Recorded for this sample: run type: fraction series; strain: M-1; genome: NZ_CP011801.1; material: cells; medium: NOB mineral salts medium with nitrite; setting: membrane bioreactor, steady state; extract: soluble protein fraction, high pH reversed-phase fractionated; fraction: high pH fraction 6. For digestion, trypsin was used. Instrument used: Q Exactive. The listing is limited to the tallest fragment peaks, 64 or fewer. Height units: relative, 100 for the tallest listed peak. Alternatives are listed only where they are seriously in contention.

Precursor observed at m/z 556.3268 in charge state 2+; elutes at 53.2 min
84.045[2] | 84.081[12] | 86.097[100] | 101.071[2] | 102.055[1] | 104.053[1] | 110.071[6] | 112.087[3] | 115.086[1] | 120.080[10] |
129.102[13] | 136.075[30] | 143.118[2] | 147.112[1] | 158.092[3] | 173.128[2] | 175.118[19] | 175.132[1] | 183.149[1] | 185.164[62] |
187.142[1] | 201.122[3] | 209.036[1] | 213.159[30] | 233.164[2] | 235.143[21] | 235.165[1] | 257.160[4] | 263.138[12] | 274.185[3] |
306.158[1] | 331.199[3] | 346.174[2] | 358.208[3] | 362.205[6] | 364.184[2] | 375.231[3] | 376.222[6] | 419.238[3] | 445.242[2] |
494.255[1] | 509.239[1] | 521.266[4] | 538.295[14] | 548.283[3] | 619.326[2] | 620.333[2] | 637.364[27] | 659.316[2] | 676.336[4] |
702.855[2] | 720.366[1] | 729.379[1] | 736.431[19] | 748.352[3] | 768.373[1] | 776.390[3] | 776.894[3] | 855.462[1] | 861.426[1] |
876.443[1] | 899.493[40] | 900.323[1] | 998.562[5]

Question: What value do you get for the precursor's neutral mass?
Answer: 1110.639 Da; that is (m/z − 1.00728) times 2.

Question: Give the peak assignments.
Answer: 175.118: y1 | 274.185: y2 | 375.231: y3 | 538.295: y4 | 637.364: y5 | 736.431: y6 | 899.493: y7 | 998.562: y8 | 213.159: b2 | 376.222: b3 | 158.092: y1-17 | 257.160: y2-17 | 521.266: y4-17 | 620.333: y5-17 | 358.208: b3-18 | 185.164: a2 | 173.128: int TV-28 | 201.122: int TV | 235.143: int VY-28 | 263.138: int VY | 346.174: int VYT-18 | 362.205: int VYV | 364.184: int VYT | 86.097: imm. L/I | 112.087: imm. R-17 | 136.075: imm. Y

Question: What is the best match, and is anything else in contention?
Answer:
- IVYVVYTVR, high, 99%

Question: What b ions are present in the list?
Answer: b2 and b3.

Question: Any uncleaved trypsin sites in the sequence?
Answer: None present.

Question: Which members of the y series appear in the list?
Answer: y1, y2, y3, y4, y5, y6, y7 and y8.